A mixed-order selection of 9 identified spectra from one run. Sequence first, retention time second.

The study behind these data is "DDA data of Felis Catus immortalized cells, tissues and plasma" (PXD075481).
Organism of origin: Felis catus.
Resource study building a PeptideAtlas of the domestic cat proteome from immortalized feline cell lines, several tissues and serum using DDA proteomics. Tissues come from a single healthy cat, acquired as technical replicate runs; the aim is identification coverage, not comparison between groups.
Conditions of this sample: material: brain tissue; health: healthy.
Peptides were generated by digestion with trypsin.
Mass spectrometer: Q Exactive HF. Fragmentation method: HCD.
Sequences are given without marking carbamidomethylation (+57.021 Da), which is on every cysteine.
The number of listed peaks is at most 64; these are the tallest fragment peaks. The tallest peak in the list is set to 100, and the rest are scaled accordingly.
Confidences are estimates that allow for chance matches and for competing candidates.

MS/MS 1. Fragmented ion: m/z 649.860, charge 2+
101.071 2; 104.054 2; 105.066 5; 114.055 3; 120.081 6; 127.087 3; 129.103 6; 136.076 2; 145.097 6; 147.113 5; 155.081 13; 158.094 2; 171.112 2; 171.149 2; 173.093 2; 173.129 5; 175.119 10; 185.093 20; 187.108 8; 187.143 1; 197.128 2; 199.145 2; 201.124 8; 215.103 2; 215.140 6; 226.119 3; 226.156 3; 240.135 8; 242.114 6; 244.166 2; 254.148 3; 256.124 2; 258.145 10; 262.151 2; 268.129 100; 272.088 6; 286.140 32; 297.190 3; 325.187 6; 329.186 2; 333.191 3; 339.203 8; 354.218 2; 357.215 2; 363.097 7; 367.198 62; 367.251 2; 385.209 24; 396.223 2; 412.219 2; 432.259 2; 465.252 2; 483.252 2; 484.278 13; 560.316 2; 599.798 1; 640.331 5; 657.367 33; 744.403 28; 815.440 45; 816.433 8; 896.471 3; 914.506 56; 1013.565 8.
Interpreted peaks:
175.119  y1
262.151  y2
333.191  y3
432.259  y4
560.316  y6
657.367  y7
329.186  y7²⁺
744.403  y8
815.440  y9
914.506  y10
1013.565  y11
114.055  b1
185.093  b2
286.140  b3
385.209  b4
484.278  b5
158.094  y1-NH3
268.129  b3-H2O
367.198  b4-H2O
258.145  a3
357.215  a4
127.087  internal PG-CO
145.097  internal AT-CO
155.081  internal PG
171.112  internal VA
171.149  internal VV-CO
173.093  internal AT
173.129  internal TV-CO
199.145  internal VV
201.124  internal TV
226.119  internal PGA
242.114  internal SPG
325.187  internal PGAV
396.223  internal PGAVA
Candidate sequences:
1. (ac)-AATVVASPGAVASR (confidence 99%)
Recorded at 46.6 min

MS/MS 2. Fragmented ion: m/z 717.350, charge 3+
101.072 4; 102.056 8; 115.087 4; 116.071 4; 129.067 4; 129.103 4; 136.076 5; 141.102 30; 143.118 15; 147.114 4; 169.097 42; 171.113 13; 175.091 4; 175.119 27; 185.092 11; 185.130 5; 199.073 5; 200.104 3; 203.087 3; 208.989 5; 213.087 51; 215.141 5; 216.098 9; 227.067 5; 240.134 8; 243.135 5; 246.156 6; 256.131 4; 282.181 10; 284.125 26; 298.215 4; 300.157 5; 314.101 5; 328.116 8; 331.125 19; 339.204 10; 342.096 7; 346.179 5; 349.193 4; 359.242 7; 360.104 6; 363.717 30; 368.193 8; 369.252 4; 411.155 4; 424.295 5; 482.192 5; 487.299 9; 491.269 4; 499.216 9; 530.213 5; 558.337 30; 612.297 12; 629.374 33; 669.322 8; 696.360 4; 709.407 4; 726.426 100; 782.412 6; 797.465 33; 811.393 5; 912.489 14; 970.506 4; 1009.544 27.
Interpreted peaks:
175.119  y1
246.156  y2
359.242  y3
487.299  y4
558.337  y5
629.374  y6
726.426  y7
363.717  y7²⁺
797.465  y8
912.489  y9
1009.544  y10
216.098  b2
331.125  b3
499.216  b5
612.297  b6
669.322  b7
782.412  b8
709.407  y7-NH3
199.073  b2-NH3
314.101  b3-NH3
411.155  b4-NH3
482.192  b5-NH3
141.102  internal PA-CO
143.118  internal LG-CO
169.097  internal PA
171.113  internal LG
185.092  internal DP-CO
185.130  internal AL
200.104  internal AQ
213.087  internal DP
215.141  internal LE-CO
240.134  internal APA
243.135  internal LE
282.181  internal PAL
284.125  internal DPA
300.157  internal GLE
328.116  internal DDP
339.204  internal PALG
342.096  internal EDD-H2O
360.104  internal EDD
368.193  internal PAAQ
101.072  immonium Q
102.056  immonium E
Candidate sequences:
1. TNDPALGLEDDPDAPAAQLAR (confidence 99%)
Recorded at 164.8 min

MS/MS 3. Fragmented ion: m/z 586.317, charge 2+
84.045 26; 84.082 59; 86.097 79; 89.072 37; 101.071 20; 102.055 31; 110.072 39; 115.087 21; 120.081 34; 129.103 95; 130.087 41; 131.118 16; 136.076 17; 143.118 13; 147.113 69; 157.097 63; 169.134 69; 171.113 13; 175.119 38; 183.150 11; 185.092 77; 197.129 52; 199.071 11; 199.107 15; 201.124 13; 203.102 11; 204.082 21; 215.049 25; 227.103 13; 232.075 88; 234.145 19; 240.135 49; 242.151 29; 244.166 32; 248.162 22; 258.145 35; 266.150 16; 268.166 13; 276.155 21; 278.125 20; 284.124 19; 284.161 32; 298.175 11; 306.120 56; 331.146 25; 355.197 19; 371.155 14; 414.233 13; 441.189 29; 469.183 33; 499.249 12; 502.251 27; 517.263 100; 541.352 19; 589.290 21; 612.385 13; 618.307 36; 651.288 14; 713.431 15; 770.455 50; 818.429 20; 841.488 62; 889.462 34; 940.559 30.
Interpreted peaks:
175.119  y1
541.352  y5
612.385  y6
713.431  y7
770.455  y8
841.488  y9
940.559  y10
232.075  b2
331.146  b3
441.189  b5-H2O
204.082  a2
Candidate sequences:
1. ACVAGTAPAVVR (confidence 99%)
Recorded at 20.9 min

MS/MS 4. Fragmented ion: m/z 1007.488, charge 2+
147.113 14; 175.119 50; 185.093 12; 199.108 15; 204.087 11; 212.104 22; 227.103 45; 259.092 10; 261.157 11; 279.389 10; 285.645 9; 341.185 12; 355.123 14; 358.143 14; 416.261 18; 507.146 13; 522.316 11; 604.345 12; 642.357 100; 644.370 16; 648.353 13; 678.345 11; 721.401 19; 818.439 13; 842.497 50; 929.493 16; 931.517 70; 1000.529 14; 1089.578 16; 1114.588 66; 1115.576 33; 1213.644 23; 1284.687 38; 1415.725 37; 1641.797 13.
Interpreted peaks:
175.119  y1
416.261  y3
642.357  y5
929.493  y8
1000.529  y9
1114.588  y10
1213.644  y11
1284.687  y12
1415.725  y13
1641.797  y15
259.092  b2
355.123  b3-H2O
199.108  internal PE-CO
212.104  internal NP
227.103  internal PE
358.143  internal PEM
Candidate sequences:
1. EENPEMAVNASSIPEQIR (confidence 99%)
Recorded at 159.6 min

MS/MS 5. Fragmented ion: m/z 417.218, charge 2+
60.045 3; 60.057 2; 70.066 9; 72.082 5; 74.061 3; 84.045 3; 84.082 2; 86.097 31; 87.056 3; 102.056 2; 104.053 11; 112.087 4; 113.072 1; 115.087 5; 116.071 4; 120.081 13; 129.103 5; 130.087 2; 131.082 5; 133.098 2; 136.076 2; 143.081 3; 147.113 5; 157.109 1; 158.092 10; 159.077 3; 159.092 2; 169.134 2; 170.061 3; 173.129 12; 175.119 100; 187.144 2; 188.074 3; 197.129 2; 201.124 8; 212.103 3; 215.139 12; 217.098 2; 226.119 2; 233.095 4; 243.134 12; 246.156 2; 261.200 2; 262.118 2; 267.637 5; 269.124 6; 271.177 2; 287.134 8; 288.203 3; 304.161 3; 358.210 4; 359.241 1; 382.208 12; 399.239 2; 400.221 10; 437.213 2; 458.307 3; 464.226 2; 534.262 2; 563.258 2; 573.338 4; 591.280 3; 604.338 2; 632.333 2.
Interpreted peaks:
175.119  y1
246.156  y2
359.241  y3
458.307  y4
573.338  y5
157.109  y1-H2O
158.092  y1-NH3
233.095  a2
72.082  immonium V
84.045  immonium E-H2O
86.097  immonium L/I
102.056  immonium E
104.053  immonium M
112.087  immonium R-NH3
Candidate sequences:
1. MEDVIAR (confidence 99%)
Recorded at 156.1 min

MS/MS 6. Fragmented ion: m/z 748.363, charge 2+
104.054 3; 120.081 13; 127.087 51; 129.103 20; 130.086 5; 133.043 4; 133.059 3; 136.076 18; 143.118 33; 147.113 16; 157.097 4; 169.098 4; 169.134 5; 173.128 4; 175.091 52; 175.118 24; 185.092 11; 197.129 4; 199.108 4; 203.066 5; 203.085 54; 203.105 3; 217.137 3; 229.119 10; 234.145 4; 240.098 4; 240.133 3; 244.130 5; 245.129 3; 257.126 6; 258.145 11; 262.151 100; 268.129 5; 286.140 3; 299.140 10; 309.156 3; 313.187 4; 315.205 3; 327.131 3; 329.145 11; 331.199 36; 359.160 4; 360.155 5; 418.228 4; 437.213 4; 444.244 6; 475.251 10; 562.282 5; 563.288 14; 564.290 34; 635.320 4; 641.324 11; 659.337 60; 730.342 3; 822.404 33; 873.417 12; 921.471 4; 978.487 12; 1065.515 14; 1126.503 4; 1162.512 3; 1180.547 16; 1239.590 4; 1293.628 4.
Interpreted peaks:
147.113  y1
234.145  y2
331.199  y3
418.228  y4
475.251  y5
562.282  y6
659.337  y7
822.404  y8
921.471  y9
978.487  y10
1065.515  y11
1180.547  y12
1293.628  y13
203.085  b2
129.103  y1-H2O
130.086  y1-NH3
313.187  y3-H2O
641.324  y7-H2O
175.091  a2
157.097  internal GV
185.092  internal PS
203.066  internal DS
229.119  internal LD
244.130  internal SGV
329.145  internal PSGS
104.054  immonium M
136.076  immonium Y
Candidate sequences:
1. AMLDSGVYPSGSPSK (confidence 99%)
Recorded at 42.4 min

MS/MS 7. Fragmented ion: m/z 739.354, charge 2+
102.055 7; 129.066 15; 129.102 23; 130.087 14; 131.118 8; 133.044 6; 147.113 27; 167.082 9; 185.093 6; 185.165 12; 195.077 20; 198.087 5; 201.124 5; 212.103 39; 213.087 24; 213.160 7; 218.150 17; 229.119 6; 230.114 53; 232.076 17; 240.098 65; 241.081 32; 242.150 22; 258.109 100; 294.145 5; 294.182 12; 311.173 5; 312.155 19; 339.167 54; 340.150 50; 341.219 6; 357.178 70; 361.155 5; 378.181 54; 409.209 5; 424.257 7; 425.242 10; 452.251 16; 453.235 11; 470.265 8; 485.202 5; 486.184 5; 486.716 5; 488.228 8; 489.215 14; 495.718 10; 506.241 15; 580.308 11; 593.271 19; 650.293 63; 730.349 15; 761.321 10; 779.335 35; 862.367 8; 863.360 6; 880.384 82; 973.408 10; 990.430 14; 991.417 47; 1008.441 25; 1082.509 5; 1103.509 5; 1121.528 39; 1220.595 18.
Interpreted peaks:
147.113  y1
218.150  y2
378.181  y3
506.241  y4
593.271  y5
650.293  y6
779.335  y7
880.384  y8
1008.441  y9
1121.528  y10
1220.595  y11
258.109  b2
357.178  b3
470.265  b4
129.102  y1-H2O
130.087  y1-NH3
201.124  y2-NH3
361.155  y3-NH3
488.228  y4-H2O
489.215  y4-NH3
761.321  y7-H2O
862.367  y8-H2O
863.360  y8-NH3
990.430  y9-H2O
991.417  y9-NH3
495.718  y9-H2O²⁺
1103.509  y10-H2O
240.098  b2-H2O
241.081  b2-NH3
339.167  b3-H2O
340.150  b3-NH3
452.251  b4-H2O
453.235  b4-NH3
580.308  b5-H2O
1082.509  b10-H2O
230.114  a2
730.349  p-H2O²⁺
185.165  internal VL-CO
213.160  internal VL
229.119  internal EV
232.076  internal CA
242.150  internal LQ
341.219  internal VLQ
102.055  immonium E
133.044  immonium C(cam)
Candidate sequences:
1. QEVLQTEGSQCAK (confidence 99%)
Recorded at 13.2 min

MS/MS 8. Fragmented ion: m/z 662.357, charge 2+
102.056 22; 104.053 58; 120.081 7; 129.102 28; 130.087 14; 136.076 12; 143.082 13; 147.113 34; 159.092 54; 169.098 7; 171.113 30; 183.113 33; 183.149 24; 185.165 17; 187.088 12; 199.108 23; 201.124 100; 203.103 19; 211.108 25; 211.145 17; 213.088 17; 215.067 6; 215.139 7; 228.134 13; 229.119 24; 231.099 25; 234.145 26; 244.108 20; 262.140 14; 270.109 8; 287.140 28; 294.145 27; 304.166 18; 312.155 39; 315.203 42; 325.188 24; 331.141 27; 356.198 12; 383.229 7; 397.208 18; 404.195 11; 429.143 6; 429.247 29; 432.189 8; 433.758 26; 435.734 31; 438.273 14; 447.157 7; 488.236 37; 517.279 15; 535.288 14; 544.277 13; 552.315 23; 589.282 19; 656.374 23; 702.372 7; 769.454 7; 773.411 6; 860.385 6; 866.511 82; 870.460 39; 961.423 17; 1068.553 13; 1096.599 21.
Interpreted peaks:
147.113  y1
262.140  y2
488.236  y4
589.282  y5
702.372  y6
773.411  y7
870.460  y8
435.734  y8²⁺
1068.553  y10
143.082  b2
129.102  y1-H2O
130.087  y1-NH3
102.056  immonium E
Candidate sequences:
1. AALPTPALTPEDK (confidence 99%)
Another precursor seems to contribute: EVTEPLNLNPAK (2+, m/z 662.86): b2 229.119, y3 315.203, y4 429.247, y6 656.374, y7 769.454, y8 866.511, y10 1096.599
Recorded at 50.3 min

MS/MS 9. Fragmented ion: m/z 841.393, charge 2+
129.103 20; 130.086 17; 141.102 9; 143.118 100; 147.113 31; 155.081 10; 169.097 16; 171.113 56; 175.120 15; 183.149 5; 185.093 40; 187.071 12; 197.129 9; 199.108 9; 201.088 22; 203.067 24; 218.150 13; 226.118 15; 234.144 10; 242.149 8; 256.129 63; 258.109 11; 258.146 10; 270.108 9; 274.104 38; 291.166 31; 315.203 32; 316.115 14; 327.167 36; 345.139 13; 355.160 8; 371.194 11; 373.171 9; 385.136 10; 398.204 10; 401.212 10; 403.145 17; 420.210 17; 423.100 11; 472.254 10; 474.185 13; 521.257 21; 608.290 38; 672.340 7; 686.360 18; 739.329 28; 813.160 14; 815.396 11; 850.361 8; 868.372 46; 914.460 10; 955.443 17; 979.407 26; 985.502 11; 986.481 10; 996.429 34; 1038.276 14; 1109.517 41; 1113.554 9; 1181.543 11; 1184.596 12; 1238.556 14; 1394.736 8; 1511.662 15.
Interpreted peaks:
147.113  y1
234.144  y2
291.166  y3
420.210  y4
521.257  y5
608.290  y6
739.329  y7
868.372  y8
996.429  y9
1109.517  y10
1238.556  y11
1511.662  y14
171.113  b2
258.146  b3
373.171  b4
129.103  y1-H2O
130.086  y1-NH3
850.361  y8-H2O
979.407  y9-NH3
355.160  b4-H2O
143.118  a2
187.071  internal DA
201.088  internal AE
203.067  internal SD
242.149  internal LQ
258.109  internal QE
274.104  internal SDA
316.115  internal DAE
371.194  internal ELQ
403.145  internal SDAE
Candidate sequences:
1. AVSDAELQEMSTEGSK (confidence 99%)
Recorded at 49.1 min